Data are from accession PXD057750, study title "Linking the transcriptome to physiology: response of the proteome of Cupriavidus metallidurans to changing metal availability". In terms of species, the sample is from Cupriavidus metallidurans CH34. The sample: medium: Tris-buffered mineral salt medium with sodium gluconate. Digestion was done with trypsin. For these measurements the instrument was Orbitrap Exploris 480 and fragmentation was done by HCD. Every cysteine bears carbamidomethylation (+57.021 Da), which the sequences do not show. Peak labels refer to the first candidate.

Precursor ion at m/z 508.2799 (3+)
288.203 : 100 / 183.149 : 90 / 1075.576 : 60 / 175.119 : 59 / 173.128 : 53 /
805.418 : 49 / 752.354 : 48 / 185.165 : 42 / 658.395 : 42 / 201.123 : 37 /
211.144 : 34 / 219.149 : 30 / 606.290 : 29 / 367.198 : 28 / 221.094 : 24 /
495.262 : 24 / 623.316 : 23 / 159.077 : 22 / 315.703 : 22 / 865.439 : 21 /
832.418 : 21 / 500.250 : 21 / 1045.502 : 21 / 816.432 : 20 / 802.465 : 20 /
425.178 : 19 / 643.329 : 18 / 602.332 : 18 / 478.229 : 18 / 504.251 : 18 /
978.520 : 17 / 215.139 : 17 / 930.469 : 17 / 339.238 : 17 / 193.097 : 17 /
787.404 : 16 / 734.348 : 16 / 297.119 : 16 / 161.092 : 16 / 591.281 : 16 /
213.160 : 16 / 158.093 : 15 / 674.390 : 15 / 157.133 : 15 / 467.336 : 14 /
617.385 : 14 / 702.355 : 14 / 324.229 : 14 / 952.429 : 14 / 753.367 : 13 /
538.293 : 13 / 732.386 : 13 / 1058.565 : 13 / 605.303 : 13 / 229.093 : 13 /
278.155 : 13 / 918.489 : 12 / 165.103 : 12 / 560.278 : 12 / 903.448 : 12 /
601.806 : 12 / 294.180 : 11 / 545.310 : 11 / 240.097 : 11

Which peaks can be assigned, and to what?
  1075.58 y_9
  752.35 y_6
  658.40 b_6
  606.29 y_5-NH3
  367.20 y_3
  221.09 b_2
  495.26 y_4
  623.32 y_5
  865.44 y_7
  602.33 y_10^2
  478.23 y_4-NH3
  978.52 y_8
  339.24 internal-KPI
  193.10 a_2
  734.35 y_6-H2O
  324.23 internal-PIL
  538.29 y_9^2
  1058.57 y_9-NH3
  545.31 b_5

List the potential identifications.
1) YGVKPILEQQGYK: near certain, 99%